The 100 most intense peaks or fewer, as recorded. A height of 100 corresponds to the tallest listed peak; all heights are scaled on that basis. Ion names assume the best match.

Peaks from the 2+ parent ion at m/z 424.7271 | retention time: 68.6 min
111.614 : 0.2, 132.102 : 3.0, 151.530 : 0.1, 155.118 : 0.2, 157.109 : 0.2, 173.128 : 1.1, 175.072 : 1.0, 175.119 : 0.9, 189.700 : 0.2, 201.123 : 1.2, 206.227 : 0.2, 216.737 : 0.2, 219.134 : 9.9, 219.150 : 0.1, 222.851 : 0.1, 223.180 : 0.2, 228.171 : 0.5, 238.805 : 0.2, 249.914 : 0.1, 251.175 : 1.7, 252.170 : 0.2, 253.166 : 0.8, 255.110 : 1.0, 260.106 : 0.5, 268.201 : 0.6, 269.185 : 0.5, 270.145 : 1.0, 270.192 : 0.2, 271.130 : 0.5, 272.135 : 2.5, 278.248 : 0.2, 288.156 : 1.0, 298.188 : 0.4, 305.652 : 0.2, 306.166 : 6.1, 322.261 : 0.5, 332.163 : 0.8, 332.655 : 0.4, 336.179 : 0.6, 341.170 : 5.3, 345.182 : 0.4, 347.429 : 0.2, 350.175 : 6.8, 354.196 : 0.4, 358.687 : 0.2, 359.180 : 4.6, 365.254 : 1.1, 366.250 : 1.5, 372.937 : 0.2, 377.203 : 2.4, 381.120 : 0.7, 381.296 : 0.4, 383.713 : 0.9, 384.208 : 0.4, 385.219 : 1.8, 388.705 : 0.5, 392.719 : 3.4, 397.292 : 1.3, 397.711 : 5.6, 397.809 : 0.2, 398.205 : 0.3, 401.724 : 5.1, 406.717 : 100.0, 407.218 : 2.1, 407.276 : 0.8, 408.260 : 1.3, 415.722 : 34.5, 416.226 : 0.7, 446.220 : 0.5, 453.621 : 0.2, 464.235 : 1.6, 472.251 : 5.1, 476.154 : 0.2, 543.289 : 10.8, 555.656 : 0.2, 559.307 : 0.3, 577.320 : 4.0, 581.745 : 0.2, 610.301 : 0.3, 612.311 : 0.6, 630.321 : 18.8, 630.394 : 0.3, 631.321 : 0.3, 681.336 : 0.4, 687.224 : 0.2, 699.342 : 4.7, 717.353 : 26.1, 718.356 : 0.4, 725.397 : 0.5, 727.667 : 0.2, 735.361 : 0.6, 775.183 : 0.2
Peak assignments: 132.102 y1, 175.072 int SS, 201.123 y2-H2O, 219.134 y2, 255.110 b2-NH3, 270.192 int RL, 272.135 b2, 288.156 y3-H2O, 306.166 y3, 350.175 b7-H2O++, 359.180 b7++, 377.203 y4, 385.219 b3, 415.722 parent-H2O++, 416.226 parent-H2O++ 13C, 446.220 y5-H2O, 464.235 y5, 472.251 b4, 543.289 b5, 559.307 y6-H2O, 577.320 y6, 612.311 b6-H2O, 630.321 b6, 631.321 b6 13C, 699.342 b7-H2O, 717.353 b7, 718.356 b7 13C
Peptide: DRLSASSL
Assignment confidence: almost certain
PTMs: none; Calculated mass: 847.4399 Da; Precursor error: -0.4 ppm; Intensity explained: 50%; Bonds covered: 6 of 7; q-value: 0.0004; Source protein: Heterogeneous nuclear ribonucleoprotein U (HNRNPU, Q00839); Protein's organism: Homo sapiens; Residues the ladder does not order: D1-R2

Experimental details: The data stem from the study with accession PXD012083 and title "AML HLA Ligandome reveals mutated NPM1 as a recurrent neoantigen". Source species: Homo sapiens. Experimental condition: material: peripheral blood mononuclear cells; clinical group: acute myeloid leukemia; extract: HLA-bound peptides (immunoprecipitation). Sample preparation did not include digestion with a protease. The data were collected using CID fragmentation.